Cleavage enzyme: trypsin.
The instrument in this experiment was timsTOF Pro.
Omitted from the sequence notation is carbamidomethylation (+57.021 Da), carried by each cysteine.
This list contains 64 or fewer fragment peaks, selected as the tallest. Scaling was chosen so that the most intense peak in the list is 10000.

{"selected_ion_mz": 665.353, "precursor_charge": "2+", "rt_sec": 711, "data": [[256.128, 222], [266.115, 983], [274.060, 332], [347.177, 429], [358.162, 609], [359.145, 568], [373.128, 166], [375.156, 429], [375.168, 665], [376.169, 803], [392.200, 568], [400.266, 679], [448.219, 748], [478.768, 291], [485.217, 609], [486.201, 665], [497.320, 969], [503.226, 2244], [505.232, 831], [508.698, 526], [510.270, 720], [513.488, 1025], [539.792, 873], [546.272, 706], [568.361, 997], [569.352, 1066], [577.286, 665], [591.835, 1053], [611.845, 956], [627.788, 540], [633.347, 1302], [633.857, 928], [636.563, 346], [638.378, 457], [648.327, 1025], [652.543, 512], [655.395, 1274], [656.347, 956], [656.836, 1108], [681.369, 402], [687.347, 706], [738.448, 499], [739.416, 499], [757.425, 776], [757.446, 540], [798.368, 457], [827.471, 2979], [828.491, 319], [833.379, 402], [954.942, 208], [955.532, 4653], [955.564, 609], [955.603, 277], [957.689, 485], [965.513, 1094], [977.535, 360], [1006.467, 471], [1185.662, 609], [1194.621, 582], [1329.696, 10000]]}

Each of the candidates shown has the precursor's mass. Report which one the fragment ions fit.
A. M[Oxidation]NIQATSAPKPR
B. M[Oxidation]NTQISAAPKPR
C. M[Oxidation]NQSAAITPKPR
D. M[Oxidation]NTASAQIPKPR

A = M[Oxidation]NIQATSAPKPR. The b and y ion matches total 10 for A, 5 for B, 4 for C and 5 for D.

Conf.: very strong, 99%
Ions assigned: int. SAP 256.128, a3 347.177, b3 375.168, y3 400.266, b4-H2O 485.217, b4-NH3 486.201, y4 497.320, b4 503.226, b5-CH4SO 510.270, y5 568.361, y11++ 591.835, precursor-CH4SO++ 633.347, y6 655.395, precursor-H2O++ 656.347, precursor-NH3++ 656.836, y7-NH3 739.416, y8 827.471, b8 833.379, y9 955.532, precursor 1329.696